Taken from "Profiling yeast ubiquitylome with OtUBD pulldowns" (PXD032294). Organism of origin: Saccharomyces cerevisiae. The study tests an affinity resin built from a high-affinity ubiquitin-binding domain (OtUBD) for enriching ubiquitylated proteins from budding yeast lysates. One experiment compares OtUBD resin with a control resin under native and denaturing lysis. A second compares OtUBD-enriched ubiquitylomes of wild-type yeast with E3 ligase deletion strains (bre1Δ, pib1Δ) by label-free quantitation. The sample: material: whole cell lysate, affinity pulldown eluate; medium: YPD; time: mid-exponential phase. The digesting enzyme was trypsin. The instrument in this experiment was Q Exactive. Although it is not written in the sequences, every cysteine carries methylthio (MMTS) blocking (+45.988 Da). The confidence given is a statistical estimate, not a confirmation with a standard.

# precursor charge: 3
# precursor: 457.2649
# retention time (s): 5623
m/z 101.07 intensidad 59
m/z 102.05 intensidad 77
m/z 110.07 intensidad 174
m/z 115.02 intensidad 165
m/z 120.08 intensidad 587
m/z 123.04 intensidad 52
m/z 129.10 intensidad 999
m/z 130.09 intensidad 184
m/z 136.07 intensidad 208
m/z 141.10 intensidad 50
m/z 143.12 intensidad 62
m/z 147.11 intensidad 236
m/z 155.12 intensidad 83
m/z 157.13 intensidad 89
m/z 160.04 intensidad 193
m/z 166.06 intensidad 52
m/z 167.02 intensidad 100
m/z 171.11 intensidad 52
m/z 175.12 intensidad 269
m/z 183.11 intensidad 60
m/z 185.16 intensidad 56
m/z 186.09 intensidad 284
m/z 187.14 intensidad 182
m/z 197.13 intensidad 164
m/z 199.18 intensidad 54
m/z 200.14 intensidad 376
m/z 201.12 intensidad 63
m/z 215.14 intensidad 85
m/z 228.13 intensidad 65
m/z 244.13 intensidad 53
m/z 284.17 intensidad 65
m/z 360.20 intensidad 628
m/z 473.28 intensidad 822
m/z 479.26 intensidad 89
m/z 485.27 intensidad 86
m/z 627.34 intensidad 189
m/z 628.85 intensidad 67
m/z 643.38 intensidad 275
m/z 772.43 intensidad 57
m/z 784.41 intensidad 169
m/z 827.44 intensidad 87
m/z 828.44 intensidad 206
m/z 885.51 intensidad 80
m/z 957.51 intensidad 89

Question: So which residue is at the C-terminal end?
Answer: It is arginine (R).

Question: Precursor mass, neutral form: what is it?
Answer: The neutral mass is 1368.773 Da, from (m/z − 1.00728) × 3.

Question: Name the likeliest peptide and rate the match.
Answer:
#1 IDKQLEGILGQR (near certain)

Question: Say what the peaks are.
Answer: 175.12 -> y(1) +R | 360.20 -> y(3) +GQ | 473.28 -> y(4) +L | 643.38 -> y(6) +GI | 772.43 -> y(7) +E | 885.51 -> y(8) +L | 628.85 -> y(11)^2 +DKQ | 485.27 -> b(4) | 784.41 -> b(7) +LEG | 201.12 -> a(2) | 101.07 -> imm. Q | 102.05 -> imm. E